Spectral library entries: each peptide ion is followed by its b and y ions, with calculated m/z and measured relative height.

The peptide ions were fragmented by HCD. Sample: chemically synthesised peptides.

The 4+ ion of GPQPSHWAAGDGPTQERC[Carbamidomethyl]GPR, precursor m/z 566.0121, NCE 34
155.081 16 b2
175.119 2 y1
272.172 1 y2
283.140 5 b3
323.166 2 y5(2+)
329.193 1 y3
431.204 2 b8(2+)
489.224 2 y4
502.241 2 y8(2+)
550.767 6 y9(2+)
579.278 100 y10(2+)
598.941 19 y16(3+)
604.284 4 b6
627.952 5 y17(3+)
636.791 6 y11(2+)
645.325 2 y5
660.303 22 y18(3+)
665.302 25 y12(2+)
700.820 42 y13(2+)
736.339 61 y14(2+)
829.379 43 y15(2+)
897.908 4 y16(2+)
941.424 3 y17(2+)

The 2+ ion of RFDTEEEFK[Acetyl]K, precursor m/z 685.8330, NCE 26
147.113 69 y1
304.177 7 b2
317.218 83 y2
389.672 2 b6(2+)
419.204 57 b3
454.193 3 b7(2+)
464.287 51 y3
520.251 4 b4
593.329 25 y4
612.780 12 b9(2+)
649.294 28 b5
722.372 19 y5
778.337 45 b6
851.415 3 y6
907.379 80 b7
952.462 39 y7
1054.448 87 b8
1067.489 7 y8
1214.558 7 y9
1224.553 100 b9

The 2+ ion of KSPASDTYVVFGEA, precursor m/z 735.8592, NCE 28
216.134 4 b2
219.098 11 y2
276.119 18 y3
384.224 3 b4
423.187 36 y4
425.701 5 b8(2+)
471.256 2 b5
475.235 16 b9(2+)
522.256 9 y5
524.769 13 b10(2+)
586.283 4 b6
598.303 5 b11(2+)
621.324 2 y6
626.814 9 b12(2+)
687.331 4 b7
850.394 25 b8
949.463 72 b9
1048.531 100 b10
1195.599 18 b11
1252.621 11 b12

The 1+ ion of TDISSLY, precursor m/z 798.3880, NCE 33
182.081 20 y1
217.082 94 b2
295.165 39 y2
330.166 100 b3
417.198 38 b4
469.229 2 y4
504.230 35 b5
617.314 14 b6

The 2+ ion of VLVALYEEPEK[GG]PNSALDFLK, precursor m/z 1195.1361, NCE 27
147.113 2 y1
213.160 12 b2
260.197 3 y2
312.228 13 b3
383.265 34 b4
407.265 7 y3
496.349 29 b5
522.292 8 y4
635.376 4 y5
659.413 21 b6
736.891 14 y12(2+)
788.455 19 b7
793.445 4 y7
801.412 2 y13(2+)
865.933 3 y14(2+)
917.498 30 b8
947.465 10 y15(2+)
1004.007 10 y16(2+)
1004.541 76 y9
1039.526 11 y17(2+)
1089.060 7 y18(2+)
1143.593 2 b10
1246.679 9 y10
1375.722 5 y11
1385.731 13 b11
1472.774 100 y12
1601.817 25 y13
1730.859 18 y14
1893.923 11 y15